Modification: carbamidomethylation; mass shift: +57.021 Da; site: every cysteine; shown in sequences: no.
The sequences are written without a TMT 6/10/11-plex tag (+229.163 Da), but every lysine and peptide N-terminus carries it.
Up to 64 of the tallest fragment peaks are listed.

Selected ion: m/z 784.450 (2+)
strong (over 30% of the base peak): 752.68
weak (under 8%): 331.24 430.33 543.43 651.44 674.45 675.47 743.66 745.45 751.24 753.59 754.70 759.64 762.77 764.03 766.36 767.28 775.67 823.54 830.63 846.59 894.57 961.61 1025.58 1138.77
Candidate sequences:
1) TVLMATAQM[Oxidation]K [high, 90%]
Formula: C62[13C]8H124N14[15N]2O19S2; Calculated mass: 1566.8879 Da; Intensity explained: 9%; Cleavages seen: 5 of 9; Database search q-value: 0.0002; Neutral mass: 1566.885 Da; Order not fixed by the main ion series: T1-L3, Q8-K10
Assigned peaks: [(543.43, "b3"), (651.44, "y3"), (674.45, "b4"), (675.47, "b4 13C"), (745.45, "b5"), (846.59, "b6"), (894.57, "y6")]

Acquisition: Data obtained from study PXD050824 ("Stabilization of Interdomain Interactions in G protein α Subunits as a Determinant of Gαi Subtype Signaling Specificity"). The biological material was derived from Homo sapiens. The digesting enzyme was trypsin. Data were collected with CID fragmentation on Orbitrap Fusion. Fragments were measured at unit resolution, so match them within 0.5 m/z.